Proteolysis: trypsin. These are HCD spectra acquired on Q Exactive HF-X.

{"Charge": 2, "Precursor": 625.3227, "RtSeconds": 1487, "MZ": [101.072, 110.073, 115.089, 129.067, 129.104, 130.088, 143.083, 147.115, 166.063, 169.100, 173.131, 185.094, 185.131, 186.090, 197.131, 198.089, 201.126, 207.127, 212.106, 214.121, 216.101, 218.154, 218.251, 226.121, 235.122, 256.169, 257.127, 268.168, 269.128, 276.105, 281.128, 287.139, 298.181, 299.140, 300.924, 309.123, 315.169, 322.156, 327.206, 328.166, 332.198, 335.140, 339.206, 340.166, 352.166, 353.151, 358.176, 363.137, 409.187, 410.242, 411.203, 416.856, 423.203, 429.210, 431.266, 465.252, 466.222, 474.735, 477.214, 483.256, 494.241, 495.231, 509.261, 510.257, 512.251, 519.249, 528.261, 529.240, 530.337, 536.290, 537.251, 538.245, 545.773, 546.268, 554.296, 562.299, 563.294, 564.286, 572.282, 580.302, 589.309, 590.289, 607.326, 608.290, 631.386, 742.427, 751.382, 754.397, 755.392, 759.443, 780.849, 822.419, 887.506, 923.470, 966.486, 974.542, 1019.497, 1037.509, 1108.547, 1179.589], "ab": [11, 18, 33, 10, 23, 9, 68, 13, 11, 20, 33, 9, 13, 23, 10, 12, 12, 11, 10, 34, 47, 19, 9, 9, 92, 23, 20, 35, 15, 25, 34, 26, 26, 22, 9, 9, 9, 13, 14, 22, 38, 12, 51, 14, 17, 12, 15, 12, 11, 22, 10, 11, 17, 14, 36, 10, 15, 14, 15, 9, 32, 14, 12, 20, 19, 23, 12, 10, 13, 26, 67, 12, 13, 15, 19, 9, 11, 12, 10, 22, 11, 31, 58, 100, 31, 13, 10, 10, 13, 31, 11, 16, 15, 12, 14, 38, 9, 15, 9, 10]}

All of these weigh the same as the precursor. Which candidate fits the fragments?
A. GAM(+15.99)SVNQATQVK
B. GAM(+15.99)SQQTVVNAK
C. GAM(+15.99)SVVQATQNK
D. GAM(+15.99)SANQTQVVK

B. Totals of matched b and y ions: 6 for A, 12 for B, 6 for C and 6 for D.

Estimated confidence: confident
Peaks accounted for: {"y1": 147.115, "y2": 218.154, "y3": 332.198, "y4": 431.266, "y5": 530.337, "y6": 631.386, "y7": 759.443, "y8": 887.506, "y9": 974.542, "b2": 129.067, "b3": 276.105, "b4": 363.137, "y1-H2O": 129.104, "y1-NH3": 130.088, "y2-NH3": 201.126, "y3-NH3": 315.169, "y7-NH3": 742.427, "b3-CH4SO": 212.106, "b4-CH4SO": 299.140, "a2": 101.072}